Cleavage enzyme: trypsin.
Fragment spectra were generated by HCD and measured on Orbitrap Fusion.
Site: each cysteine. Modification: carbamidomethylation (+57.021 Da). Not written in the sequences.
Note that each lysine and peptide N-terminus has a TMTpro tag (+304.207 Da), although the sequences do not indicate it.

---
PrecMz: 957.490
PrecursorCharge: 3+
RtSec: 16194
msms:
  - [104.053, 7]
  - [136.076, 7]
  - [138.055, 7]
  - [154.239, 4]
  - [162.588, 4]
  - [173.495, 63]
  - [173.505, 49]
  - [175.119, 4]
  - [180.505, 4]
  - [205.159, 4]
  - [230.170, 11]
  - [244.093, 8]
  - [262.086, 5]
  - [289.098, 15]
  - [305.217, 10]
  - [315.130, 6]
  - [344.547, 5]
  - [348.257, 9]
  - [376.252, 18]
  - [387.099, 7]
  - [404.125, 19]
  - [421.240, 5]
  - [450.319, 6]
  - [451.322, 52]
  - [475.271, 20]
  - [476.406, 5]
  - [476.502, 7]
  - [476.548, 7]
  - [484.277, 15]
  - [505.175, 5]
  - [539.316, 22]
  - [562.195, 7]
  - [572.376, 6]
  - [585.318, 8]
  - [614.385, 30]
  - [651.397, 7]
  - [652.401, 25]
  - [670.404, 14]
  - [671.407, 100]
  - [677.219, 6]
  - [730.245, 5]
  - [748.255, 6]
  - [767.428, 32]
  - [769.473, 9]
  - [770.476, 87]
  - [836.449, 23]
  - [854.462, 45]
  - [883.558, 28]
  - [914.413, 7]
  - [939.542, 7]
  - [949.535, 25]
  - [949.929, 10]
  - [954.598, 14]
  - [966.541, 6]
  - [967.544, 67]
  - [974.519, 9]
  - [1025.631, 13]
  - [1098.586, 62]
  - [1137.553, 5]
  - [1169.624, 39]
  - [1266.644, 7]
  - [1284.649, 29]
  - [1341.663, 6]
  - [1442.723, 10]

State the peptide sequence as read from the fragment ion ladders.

The neutral mass of the precursor (m/z 957.490, 3+) is 2869.448 Da.

y ladder, read from the C-terminal end, beginning with water plus a proton (19.018):
y1 451.322: +432.304 = K(+304.21)
y2 614.385: +163.063 = Y
y3 671.407: +57.022 = G
y4 770.476: +99.069 = V
y5 883.558: +113.082 = L/I
y6 954.598: +71.040 = A
y7 1025.631: +71.033 = A
Delta (MH+ - last y): 1844.82 = a gap, left open

b series read N-terminus first; origin at a proton (1.007):
b1 376.252: +375.245 = A with the terminal +304.21
b2 539.316: +163.064 = Y
b3 652.401: +113.085 = L/I
b4 767.428: +115.027 = D
b5 854.462: +87.034 = S
b6 967.544: +113.082 = L/I
b7 1098.586: +131.042 = M
b8 1169.624: +71.038 = A
b9 1284.649: +115.025 = D
b10 1341.663: +57.014 = G
b11 1442.723: +101.060 = T

The complement of y 1025.631 lies 403.11 from b 1442.723: a gap, left open

Reading, N- to C-terminus: AYLDSLMADGT<gap 403.11>AALVGYK (unresolved stretches are given as masses). Mass does not tell L from I, so L stands for either.

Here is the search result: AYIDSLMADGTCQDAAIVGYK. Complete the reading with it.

The gap of 403.11 is C[Carbamidomethyl]QD, calculated 403.116.
Peptide mass: 2869.449 Da (calculated).

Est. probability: 99%
Assigned peaks: 104.053 (M immonium); 136.076 (Y immonium); 244.093 (int. QD); 262.086 (int. TC); 289.098 (int. CQ); 305.217 (whole tag); 315.130 (int. QDA); 348.257 (a(1)); 376.252 (b(1)); 404.125 (int. CQD); 451.322 (y(1)); 505.175 (int. TCQD); 539.316 (b(2)); 614.385 (y(2)); 652.401 (b(3)); 671.407 (y(3)); 767.428 (b(4)); 770.476 (y(4)); 836.449 (b(5)-H2O); 854.462 (b(5)); 883.558 (y(5)); 949.535 (b(6)-H2O); 954.598 (y(6)); 967.544 (b(6)); 1025.631 (y(7)); 1098.586 (b(7)); 1169.624 (b(8)); 1266.644 (b(9)-H2O); 1284.649 (b(9)); 1341.663 (b(10)); 1442.723 (b(11))